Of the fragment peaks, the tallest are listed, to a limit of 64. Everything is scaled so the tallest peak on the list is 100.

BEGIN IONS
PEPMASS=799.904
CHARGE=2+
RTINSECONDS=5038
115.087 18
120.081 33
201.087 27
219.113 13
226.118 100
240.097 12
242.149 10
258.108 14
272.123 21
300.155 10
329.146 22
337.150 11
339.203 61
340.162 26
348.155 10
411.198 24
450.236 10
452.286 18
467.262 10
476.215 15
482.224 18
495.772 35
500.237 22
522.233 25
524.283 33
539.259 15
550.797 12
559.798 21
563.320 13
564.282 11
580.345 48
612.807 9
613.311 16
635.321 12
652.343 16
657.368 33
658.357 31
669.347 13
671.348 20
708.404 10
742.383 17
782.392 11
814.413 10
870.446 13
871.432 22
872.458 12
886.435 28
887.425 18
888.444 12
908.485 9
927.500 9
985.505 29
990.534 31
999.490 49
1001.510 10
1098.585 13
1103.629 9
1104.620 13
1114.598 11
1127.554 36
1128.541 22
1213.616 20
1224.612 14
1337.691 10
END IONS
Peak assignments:
b2 201.09
b3 272.12
b5-H2O 482.22
b5 500.24
b6 613.31
y6 657.37
y8 886.44
y9 985.51
y10 1098.59
y11 1213.62
Proposed peptides:
  EAALDIVNDPNGITR picked at isotope +1 35%
Precursor neutral mass: 1597.793 Da (M+1 peak)

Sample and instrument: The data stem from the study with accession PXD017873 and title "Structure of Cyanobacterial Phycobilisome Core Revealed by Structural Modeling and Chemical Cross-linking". Sample organism: Synechocystis sp. PCC 6803 substr. GT-S. The study aims to model the structure of the cyanobacterial phycobilisome core and its coupling to the photosystems. Isolated phycobilisome core preparations were cross-linked with an isotope-coded cross-linker, and the cross-links were identified by mass spectrometry. The cross-link restraints were combined with homology modeling. Recorded for this sample: treatment: BS3 chemical cross-linking. Proteins were cut into peptides with trypsin. Recorded on Q Exactive HF.